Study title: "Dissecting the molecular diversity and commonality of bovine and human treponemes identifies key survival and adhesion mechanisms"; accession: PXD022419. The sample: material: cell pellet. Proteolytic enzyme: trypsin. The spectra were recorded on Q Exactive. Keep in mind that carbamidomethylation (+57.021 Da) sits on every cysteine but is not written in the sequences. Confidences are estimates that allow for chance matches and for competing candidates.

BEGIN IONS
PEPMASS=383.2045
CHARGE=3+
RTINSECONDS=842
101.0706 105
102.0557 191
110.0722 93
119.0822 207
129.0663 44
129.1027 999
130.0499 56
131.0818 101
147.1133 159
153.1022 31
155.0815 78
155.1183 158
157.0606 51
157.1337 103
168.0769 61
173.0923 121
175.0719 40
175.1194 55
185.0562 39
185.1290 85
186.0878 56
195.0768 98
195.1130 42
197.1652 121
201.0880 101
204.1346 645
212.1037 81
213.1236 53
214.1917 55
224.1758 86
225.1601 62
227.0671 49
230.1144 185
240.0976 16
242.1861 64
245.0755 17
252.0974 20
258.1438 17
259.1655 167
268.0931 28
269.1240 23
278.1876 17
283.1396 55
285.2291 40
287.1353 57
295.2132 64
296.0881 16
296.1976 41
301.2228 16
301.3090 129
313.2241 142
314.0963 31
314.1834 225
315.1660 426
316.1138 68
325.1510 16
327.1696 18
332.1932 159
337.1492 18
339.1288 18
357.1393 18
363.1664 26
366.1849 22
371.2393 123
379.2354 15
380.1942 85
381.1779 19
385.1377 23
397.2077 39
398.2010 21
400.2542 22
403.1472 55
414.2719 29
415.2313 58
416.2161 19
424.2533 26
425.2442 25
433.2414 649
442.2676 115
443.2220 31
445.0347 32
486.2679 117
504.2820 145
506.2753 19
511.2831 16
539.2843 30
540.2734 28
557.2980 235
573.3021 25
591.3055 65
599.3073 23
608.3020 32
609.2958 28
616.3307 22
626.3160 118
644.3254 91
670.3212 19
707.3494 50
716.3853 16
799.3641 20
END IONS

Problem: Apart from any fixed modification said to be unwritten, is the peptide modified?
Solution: Negative.

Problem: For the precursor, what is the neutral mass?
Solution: In daltons, 1146.592, from (m/z − 1.00728) × 3.

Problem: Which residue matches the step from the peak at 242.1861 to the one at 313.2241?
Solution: The gap amounts to 71.0380; the matching residue is alanine (A) at residue mass 71.0371.

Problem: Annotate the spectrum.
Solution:
* 101.0706 = immonium Q
* 102.0557 = immonium E
* 129.1027 = y1-H2O+
* 147.1133 = y1+
* 155.0815 = internal AT-H2O
* 157.1337 = internal LA-CO
* 173.0923 = internal AT
* 185.1290 = internal LA
* 186.0878 = internal QG
* 201.0880 = internal AE
* 204.1346 = y2+
* 212.1037 = internal TQ-H2O
* 213.1236 = b4-NH3++
* 214.1917 = a2+
* 224.1758 = b2-H2O+
* 225.1601 = b2-NH3+
* 227.0671 = internal ED-H2O
* 230.1144 = internal TQ
* 242.1861 = b2+
* 245.0755 = internal ED
* 269.1240 = internal TQG-H2O
* 285.2291 = a3+
* 287.1353 = internal TQG
* 295.2132 = b3-H2O+
* 296.1976 = b3-NH3+
* 313.2241 = b3+
* 314.1834 = y3-H2O+
* 315.1660 = y3-NH3+
* 316.1138 = internal AED
* 332.1932 = y3+
* 403.1472 = internal AEDS
* 414.2719 = a4+
* 415.2313 = y4-H2O+
* 416.2161 = y4-NH3+
* 424.2533 = b4-H2O+
* 425.2442 = b4-NH3+
* 433.2414 = y4+
* 442.2676 = b4+
* 486.2679 = y5-H2O+
* 504.2820 = y5+
* 539.2843 = b5-H2O+
* 540.2734 = b5-NH3+
* 557.2980 = b5+
* 573.3021 = y6-H2O+
* 591.3055 = y6+
* 616.3307 = a6+
* 626.3160 = b6-H2O+
* 644.3254 = b6+

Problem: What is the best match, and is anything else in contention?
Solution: KLAEDSATQGK 99%

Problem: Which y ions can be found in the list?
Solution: y1, y2, y3, y4, y5 and y6.